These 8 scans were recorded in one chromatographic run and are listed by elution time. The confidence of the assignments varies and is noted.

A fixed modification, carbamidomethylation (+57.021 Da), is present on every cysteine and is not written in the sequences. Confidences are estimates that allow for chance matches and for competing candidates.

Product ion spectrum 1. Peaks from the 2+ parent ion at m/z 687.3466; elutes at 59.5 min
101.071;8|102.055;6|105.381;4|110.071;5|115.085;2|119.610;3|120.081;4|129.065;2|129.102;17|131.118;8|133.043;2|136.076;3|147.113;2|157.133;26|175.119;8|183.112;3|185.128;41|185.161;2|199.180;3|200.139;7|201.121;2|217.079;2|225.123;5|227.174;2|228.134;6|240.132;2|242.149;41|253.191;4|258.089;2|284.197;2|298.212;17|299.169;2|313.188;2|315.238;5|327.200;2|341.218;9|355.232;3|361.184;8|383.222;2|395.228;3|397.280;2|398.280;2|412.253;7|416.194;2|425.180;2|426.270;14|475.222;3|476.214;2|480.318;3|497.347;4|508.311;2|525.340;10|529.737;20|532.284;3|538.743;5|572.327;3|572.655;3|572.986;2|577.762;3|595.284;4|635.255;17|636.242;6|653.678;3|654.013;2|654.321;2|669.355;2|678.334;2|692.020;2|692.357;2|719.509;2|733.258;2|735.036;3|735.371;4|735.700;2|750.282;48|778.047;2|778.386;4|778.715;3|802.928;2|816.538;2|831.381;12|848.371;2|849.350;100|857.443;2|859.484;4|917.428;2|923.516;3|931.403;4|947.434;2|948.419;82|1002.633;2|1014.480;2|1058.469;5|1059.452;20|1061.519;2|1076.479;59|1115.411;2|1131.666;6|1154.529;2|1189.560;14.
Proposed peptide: ALIQVVNCN(+0.98)GER
Confidence: low, 55%
Close rivals: ALIQVVN(+0.98)CNGER, low, 40%
The doubt is over which residue is modified.
Peak annotations (first sequence): y1 (175.12) | y3 (361.18) | y4 (476.21) | y5 (636.24) | y6 (750.28) | y7 (849.35) | y7(2+) (425.18) | y8 (948.42) | y9 (1076.48) | y9(2+) (538.74) | y10 (1189.56) | y10(2+) (595.28) | b2 (185.13) | b3 (298.21) | b4 (426.27) | b5 (525.34) | y6-NH3 (733.26) | y9-H2O (1058.47) | y9-NH3 (1059.45) | y9-H2O(2+) (529.74) | b5-NH3 (508.31) | a2 (157.13) | a5 (497.35) | p-H2O(2+) (678.33) | internal-LI-CO (199.18) | internal-QV-CO (200.14) | internal-LI (227.17) | internal-QV (228.13) | internal-IQ (242.15) | internal-VVN (313.19) | internal-QVV (327.20) | internal-IQV (341.22) | internal-LIQ (355.23) | imm(Q) (101.07) | imm(E) (102.06) | imm(C(cam)) (133.04)

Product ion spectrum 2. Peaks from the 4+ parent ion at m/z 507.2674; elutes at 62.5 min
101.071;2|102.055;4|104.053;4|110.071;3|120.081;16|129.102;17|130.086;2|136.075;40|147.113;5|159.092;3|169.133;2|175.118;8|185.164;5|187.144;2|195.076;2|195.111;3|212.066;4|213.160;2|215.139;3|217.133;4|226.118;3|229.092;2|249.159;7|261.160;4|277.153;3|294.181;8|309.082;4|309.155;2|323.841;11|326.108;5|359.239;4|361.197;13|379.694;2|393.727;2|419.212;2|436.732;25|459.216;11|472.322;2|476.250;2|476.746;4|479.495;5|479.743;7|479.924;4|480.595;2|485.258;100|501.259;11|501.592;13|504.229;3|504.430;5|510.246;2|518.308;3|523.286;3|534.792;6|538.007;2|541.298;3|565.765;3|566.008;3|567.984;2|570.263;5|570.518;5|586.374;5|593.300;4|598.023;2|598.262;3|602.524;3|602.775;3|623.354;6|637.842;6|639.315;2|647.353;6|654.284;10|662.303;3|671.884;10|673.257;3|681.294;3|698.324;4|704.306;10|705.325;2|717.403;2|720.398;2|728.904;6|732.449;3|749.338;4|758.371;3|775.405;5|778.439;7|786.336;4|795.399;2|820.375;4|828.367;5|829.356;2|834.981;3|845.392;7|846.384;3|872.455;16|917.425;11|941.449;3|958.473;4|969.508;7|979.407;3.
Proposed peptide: NNN(-17.03)PFKFLVPPQESQKR
Confidence: medium, 65%
Close rivals: N(-17.03)NNPFKFLVPPQESQKR, very low, 5%; NN(-17.03)NPFKFLVPPQESQKR, very low, 5%
The doubt is over which residue is modified.
Peak annotations (first sequence): y1 (175.12) | y4 (518.31) | y6 (775.41) | y7 (872.46) | y7(2+) (436.73) | y8 (969.51) | y8(2+) (485.26) | y8(3+) (323.84) | y9(2+) (534.79) | b2 (229.09) | b3 (326.11) | b6 (698.32) | b7 (845.39) | b8 (958.47) | b8(2+) (479.74) | y6-NH3 (758.37) | y6-NH3(2+) (379.69) | y8-H2O(2+) (476.25) | y8-NH3(2+) (476.75) | y12-NH3(2+) (720.40) | b2-NH3 (212.07) | b3-NH3 (309.08) | b6-NH3 (681.29) | b7-NH3 (828.37) | b8-NH3 (941.45) | internal-LV-CO (185.16) | internal-N(-17.03)P (195.08) | internal-PP (195.11) | internal-LV (213.16) | internal-PQ (226.12) | internal-FL (261.16) | internal-VPP (294.18) | imm(Q) (101.07) | imm(E) (102.06) | imm(F) (120.08)

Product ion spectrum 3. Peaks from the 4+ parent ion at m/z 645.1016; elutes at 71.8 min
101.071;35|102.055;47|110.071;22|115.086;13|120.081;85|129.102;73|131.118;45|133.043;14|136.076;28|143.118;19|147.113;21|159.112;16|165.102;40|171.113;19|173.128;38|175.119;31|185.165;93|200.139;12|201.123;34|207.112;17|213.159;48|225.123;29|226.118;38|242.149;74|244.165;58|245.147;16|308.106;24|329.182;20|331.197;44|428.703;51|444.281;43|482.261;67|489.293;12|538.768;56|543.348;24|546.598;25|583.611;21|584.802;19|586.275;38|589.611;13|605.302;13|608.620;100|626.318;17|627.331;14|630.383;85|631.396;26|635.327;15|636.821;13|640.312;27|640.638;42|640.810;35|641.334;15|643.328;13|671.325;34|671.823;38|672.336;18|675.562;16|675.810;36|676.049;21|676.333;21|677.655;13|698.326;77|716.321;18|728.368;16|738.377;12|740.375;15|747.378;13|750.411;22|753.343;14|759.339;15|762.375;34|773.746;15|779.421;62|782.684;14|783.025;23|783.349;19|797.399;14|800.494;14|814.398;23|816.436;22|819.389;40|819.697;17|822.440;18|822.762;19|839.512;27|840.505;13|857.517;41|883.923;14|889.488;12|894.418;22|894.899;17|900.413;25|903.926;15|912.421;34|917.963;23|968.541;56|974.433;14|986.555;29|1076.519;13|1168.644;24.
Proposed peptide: LQSPDDERKQIVT(-18.01)VEGGLSVISPK
Confidence: low, 50%
Close rivals: LQSPDDE(-18.01)RKQIVTVEGGLSVISPK, very low, 10%; LQSPDDERKQIVTVE(-18.01)GGLSVISPK, very low, 10%; LQSPD(-18.01)DERKQIVTVEGGLSVISPK, very low, 10%
The doubt is over which residue is modified.
Peak annotations (first sequence): y1 (147.11) | y2 (244.17) | y3 (331.20) | y4 (444.28) | y5 (543.35) | y6 (630.38) | y8 (800.49) | y9 (857.52) | y10 (986.56) | y12 (1168.64) | y21(3+) (750.41) | y22(3+) (779.42) | b2 (242.15) | b3 (329.18) | b17(2+) (917.96) | y1-H2O (129.10) | y9-H2O (839.51) | y10-H2O (968.54) | b2-NH3 (225.12) | b13-NH3(2+) (738.38) | imm(Q) (101.07) | imm(E) (102.06)

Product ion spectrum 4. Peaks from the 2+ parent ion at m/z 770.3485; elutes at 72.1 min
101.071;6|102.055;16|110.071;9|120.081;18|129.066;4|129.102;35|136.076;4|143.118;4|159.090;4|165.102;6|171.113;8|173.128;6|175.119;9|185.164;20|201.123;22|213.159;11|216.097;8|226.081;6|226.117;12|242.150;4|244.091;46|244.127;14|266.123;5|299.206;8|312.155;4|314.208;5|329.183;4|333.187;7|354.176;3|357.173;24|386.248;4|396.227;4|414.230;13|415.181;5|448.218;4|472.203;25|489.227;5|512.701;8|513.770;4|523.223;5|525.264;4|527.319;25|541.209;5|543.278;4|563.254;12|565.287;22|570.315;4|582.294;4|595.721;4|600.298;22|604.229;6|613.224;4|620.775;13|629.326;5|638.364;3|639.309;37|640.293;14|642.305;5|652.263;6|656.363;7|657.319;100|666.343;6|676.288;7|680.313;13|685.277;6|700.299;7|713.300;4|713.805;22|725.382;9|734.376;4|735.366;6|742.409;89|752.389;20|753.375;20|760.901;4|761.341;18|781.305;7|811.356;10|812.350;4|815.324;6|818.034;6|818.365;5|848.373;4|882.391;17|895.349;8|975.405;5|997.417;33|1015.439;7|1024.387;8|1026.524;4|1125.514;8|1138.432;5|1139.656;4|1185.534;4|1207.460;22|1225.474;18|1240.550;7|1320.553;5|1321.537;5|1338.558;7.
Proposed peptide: IGEN(+0.98)KDAMDGWFR
Confidence: high, 99%
Close rivals: none close
Mods: deamidation on N4
Monoisotopic mass: 1538.6824 Da
Peak annotations: y1 (175.12) | y4 (565.29) | y5 (680.31) | y6 (811.36) | y7 (882.39) | y8 (997.42) | y9 (1125.51) | y9(2+) (563.25) | y10 (1240.55) | y10(2+) (620.78) | y12(2+) (713.81) | b2 (171.11) | b4 (415.18) | b5 (543.28) | b9 (975.41) | y11-H2O(2+) (676.29) | b5-H2O (525.26) | b6-H2O (640.29) | a2 (143.12) | p-H2O(2+) (761.34) | imm(E) (102.06) | imm(F) (120.08) | imm(W) (159.09)

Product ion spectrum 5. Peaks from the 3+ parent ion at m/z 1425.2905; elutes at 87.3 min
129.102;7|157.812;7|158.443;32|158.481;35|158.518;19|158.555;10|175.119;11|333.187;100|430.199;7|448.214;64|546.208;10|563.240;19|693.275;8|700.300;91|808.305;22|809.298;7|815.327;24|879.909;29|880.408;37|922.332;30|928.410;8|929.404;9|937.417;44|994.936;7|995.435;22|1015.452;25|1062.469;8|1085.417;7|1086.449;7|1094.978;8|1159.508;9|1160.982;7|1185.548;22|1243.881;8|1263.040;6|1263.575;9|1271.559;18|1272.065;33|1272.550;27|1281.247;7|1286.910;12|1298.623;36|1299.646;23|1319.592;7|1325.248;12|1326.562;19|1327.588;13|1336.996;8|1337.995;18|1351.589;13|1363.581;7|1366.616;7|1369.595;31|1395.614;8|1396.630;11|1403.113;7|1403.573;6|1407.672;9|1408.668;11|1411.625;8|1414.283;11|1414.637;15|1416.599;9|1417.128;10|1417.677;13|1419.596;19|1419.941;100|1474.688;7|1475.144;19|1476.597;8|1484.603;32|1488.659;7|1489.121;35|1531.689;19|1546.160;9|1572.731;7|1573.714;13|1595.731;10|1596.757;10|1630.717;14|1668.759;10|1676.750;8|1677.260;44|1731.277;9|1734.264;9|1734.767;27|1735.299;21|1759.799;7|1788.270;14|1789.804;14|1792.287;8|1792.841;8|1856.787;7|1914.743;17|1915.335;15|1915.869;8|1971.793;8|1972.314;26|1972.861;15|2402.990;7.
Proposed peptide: VSDDEFN(+0.98)NYKLVFCPQQAEDDKCGDIGISIDHDDGTR
Confidence: low, 40%
Close rivals: VSDDEFNN(+0.98)YKLVFCPQQAEDDKCGDIGISIDHDDGTR, very low, 30%; VSDDEFNNYKLVFCPQQ(+0.98)AEDDKCGDIGISIDHDDGTR, very low, 10%
The doubt is over which residue is modified.
Peak annotations (first sequence): y1 (175.12) | y3 (333.19) | y4 (448.21) | y5 (563.24) | y6 (700.30) | y7 (815.33) | y8 (928.41) | y9 (1015.45) | y11 (1185.55) | y12 (1298.62) | y15 (1630.72) | y16(2+) (879.91) | y17(2+) (937.42) | y18(2+) (994.94) | y20(2+) (1094.98) | y23(2+) (1271.56) | y24(2+) (1351.59) | y29(2+) (1676.75) | b5 (546.21) | b6 (693.28) | b7 (808.31) | b8 (922.33) | b9 (1085.42) | b11 (1326.56) | b13 (1572.73) | y4-H2O (430.20) | y13-NH3 (1396.63) | y17-NH3 (1856.79) | y20-NH3(2+) (1086.45) | y23-NH3(2+) (1263.04) | y25-NH3(2+) (1416.60) | p-NH3(3+) (1419.60) | y16(2+)+i (880.41) | y23(2+)+i (1272.07)

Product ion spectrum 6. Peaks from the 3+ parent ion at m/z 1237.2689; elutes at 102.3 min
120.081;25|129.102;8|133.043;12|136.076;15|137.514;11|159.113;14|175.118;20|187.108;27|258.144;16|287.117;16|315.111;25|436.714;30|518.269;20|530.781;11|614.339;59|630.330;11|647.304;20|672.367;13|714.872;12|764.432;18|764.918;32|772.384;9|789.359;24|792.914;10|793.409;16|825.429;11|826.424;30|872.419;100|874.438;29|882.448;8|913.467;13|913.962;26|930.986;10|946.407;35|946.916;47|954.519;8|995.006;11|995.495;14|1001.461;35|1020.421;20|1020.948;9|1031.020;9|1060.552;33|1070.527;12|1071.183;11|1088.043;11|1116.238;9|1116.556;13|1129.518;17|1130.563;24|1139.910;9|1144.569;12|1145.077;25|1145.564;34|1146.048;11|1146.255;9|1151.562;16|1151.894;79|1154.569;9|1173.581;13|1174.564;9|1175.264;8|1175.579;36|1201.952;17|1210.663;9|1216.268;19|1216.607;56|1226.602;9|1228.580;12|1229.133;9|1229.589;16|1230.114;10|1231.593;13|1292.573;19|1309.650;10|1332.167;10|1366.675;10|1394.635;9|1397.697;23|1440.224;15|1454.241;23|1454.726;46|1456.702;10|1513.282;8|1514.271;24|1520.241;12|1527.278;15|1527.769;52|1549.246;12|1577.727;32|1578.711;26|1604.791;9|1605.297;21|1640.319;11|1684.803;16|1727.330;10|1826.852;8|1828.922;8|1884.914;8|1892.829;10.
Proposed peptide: SVAPFGLCFNSNKINAYPSVDLVM(+15.99)DKPN(+0.98)GPVWR
Confidence: fairly high, 90%
Close rivals: none close
Mods: oxidation on M24 and deamidation on N28
Monoisotopic mass: 3708.8069 Da
Peak annotations: y1 (175.12) | y5 (614.34) | y7 (826.42) | y8 (954.52) | y12(2+) (714.87) | y13(2+) (772.38) | y16(2+) (913.96) | y17(2+) (995.50) | y18(2+) (1031.02) | y19(2+) (1088.04) | y20(2+) (1144.57) | y28(2+) (1604.79) | y30(3+) (1151.56) | b2 (187.11) | b3 (258.14) | b7 (672.37) | a2 (159.11) | p-NH3(3+) (1231.59) | imm(F) (120.08) | imm(C(cam)) (133.04) | imm(Y) (136.08) | y20(2+)+i (1145.08) | y28(2+)+i (1605.30)

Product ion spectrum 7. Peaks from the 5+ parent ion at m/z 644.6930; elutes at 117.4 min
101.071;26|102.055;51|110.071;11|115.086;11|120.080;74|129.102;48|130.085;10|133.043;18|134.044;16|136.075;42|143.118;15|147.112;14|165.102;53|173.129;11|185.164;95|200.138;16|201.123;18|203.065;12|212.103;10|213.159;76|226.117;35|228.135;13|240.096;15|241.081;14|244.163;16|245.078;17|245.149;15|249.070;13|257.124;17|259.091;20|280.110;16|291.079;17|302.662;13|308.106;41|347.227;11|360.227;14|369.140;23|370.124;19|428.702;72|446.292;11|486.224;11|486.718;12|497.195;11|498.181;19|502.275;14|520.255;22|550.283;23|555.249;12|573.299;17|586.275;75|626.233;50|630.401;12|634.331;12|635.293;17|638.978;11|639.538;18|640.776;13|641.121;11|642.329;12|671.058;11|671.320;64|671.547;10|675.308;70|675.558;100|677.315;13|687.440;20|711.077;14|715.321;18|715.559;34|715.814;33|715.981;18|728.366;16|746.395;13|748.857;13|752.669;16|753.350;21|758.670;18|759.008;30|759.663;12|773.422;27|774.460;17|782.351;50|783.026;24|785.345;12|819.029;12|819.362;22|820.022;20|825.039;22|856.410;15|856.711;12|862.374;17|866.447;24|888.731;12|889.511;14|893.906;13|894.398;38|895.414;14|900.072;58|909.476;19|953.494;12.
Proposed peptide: LVFCPQQ(+0.98)AEDDKCGDIGISIDHDDGTRR with an M+1 precursor
Confidence: low, 40%
Close rivals: LVFCPQ(+0.98)QAEDDKCGDIGISIDHDDGTRR with an M+1 precursor, very low, 35%; LVFCPQ(+0.98)Q(+0.98)AEDDKCGDIGISIDHDDGTRR, very low, 10%
A deamidated peptide is hard to tell from a heavier isotope of the unmodified one.
Peak annotations (first sequence): y4(2+) (245.15) | y5(2+) (302.66) | y7 (856.41) | y7(2+) (428.70) | y8(2+) (486.22) | y10(2+) (586.28) | y12(2+) (671.32) | y16(2+) (893.91) | y17(3+) (638.98) | y18(3+) (677.32) | y20(3+) (758.67) | y21(3+) (782.35) | b2 (213.16) | b3 (360.23) | b4 (520.26) | a2 (185.16) | imm(Q) (101.07) | imm(E) (102.06) | imm(H) (110.07) | imm(F) (120.08) | imm(C(cam)) (133.04) | y20(3+)+i (759.01)

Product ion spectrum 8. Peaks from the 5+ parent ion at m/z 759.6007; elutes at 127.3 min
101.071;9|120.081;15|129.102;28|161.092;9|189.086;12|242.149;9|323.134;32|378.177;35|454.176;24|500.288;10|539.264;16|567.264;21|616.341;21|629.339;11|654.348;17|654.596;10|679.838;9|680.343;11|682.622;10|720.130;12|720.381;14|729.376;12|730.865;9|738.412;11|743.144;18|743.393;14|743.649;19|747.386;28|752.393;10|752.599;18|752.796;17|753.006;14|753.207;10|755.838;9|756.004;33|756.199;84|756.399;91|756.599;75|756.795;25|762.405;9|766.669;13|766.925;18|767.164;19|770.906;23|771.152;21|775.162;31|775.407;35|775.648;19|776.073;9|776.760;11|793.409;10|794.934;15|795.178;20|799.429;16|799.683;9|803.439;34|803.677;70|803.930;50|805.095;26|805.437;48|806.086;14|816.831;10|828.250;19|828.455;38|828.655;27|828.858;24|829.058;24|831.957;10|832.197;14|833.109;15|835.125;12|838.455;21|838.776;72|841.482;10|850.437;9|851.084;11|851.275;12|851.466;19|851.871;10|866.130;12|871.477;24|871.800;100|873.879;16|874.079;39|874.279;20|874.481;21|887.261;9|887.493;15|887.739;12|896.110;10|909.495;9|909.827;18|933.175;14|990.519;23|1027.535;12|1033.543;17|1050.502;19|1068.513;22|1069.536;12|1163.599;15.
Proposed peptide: QPNMILQGDAIVTSSGKLQLNKVDEN(+0.98)GTPKPSSLGR
Confidence: fairly high, 85%
Close rivals: none close
Mods: deamidation on N26
Monoisotopic mass: 3792.9680 Da
Peak annotations: y6 (616.34) | y8 (841.48) | y10(2+) (500.29) | y13(2+) (679.84) | y14(2+) (729.38) | y15(2+) (793.41) | y16(2+) (850.44) | y19(2+) (1027.54) | y22(2+) (1163.60) | y22(3+) (776.07) | y23(3+) (805.10) | y24(3+) (838.78) | y25(3+) (871.80) | y26(3+) (909.50) | y27(3+) (933.18) | y29(3+) (990.52) | b10 (1068.51) | b3-NH3 (323.13) | b4-NH3 (454.18) | b5-NH3 (567.26) | b6-NH3 (680.34) | b10-H2O (1050.50) | a1 (101.07) | p-H2O(5+) (756.00) | p-NH3(5+) (756.20) | p-NH3(5+)+i (756.40) | p-NH3(5+)+2i (756.60) | p-NH3(5+)+3i (756.80) | y26(3+)+i (909.83)

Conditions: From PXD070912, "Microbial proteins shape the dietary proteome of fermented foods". Proteolysis was carried out with trypsin. Peptides were fragmented with HCD and the spectra were recorded on Orbitrap Exploris 480.